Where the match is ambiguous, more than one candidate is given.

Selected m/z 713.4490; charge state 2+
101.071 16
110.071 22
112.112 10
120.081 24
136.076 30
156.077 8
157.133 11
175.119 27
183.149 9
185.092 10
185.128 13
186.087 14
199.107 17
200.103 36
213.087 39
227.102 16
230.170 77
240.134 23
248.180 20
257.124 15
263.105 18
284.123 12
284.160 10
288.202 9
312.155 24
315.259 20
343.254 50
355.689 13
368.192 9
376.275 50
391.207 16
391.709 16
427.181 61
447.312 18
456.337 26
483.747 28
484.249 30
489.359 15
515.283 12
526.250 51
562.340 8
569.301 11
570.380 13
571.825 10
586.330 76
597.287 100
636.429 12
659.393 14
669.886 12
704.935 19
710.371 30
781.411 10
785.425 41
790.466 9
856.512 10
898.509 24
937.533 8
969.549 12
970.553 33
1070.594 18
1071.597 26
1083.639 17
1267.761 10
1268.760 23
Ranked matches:
#1 [+229.1629]-LINGYFLK[+229.1629] 99%
PTMs: a TMT 6/10/11-plex tag on the N-terminus and a TMT 6/10/11-plex tag on K8
Monoisotopic mass: 1424.8797 Da
Mass error: +2.6 ppm
Share of listed intensity explained: 28%
Backbone bonds with an ion: 6 of 7
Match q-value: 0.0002
Protein: Formate dehydrogenase-N subunit alpha (fdnG, A0A6P1ZH23)
Taxon: Oceanidesulfovibrio marinus
Measured neutral mass: 1424.883 Da
Order not fixed by the main ion series: G4-Y5
Fragment matches: 120.081 -> imm F | 136.076 -> imm Y | 230.170 -> whole tag | 315.259 -> a1+ | 343.254 -> b1+ | 376.275 -> y1+ | 456.337 -> b2+ | 489.359 -> y2+ | 570.380 -> b3+ | 636.429 -> y3+ | 704.935 -> prec-NH3++ | 790.466 -> b5+ | 856.512 -> y5+ | 937.533 -> b6+ | 970.553 -> y6+ | 1083.639 -> y7+

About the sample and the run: The sample derives from Oceanidesulfovibrio marinus. Sample conditions: run type: fraction series; strain: CS1; material: cells. The digesting enzyme was trypsin. Measured on Q Exactive Plus (HCD).